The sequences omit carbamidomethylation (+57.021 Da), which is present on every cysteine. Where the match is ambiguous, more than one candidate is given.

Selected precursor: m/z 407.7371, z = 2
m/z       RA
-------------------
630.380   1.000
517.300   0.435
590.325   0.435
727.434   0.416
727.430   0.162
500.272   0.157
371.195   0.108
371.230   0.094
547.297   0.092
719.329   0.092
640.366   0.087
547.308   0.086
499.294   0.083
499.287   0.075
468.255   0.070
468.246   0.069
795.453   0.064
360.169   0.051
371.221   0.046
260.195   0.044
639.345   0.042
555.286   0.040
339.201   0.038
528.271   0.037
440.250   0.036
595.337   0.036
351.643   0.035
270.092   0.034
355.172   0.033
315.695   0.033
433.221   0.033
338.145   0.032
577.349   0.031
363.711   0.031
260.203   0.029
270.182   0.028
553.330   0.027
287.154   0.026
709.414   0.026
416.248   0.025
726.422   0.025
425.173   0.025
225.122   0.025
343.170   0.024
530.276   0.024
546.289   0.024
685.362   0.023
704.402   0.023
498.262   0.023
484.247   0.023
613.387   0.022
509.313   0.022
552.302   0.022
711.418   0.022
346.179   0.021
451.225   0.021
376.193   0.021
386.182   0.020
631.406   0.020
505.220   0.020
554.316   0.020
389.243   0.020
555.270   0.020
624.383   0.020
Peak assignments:
260.195,y2
389.243,y3
517.300,y4
630.380,y5
315.695,y5^2
727.434,y6
555.270,b5
371.230,y3-18
499.287,y4-18
500.272,y4-17
709.414,y6-18
270.182,a3
339.201,int(PIQ)
371.195,int(IQE)
468.246,int(PIQE)
Plausible peptides:
#1 SPIQEIK	99%
Chemical formula: C36H63N9O12 | Calculated monoisotopic mass: 813.4596 Da | Explained intensity: 53% | Backbone bonds with an ion: 5 of 6 | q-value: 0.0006

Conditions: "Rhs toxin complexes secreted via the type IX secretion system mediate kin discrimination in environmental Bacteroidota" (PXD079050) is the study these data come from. The sample was prepared from Chryseobacterium nematophagum. The proteins had been digested by trypsin. Instrument of acquisition: timsTOF HT.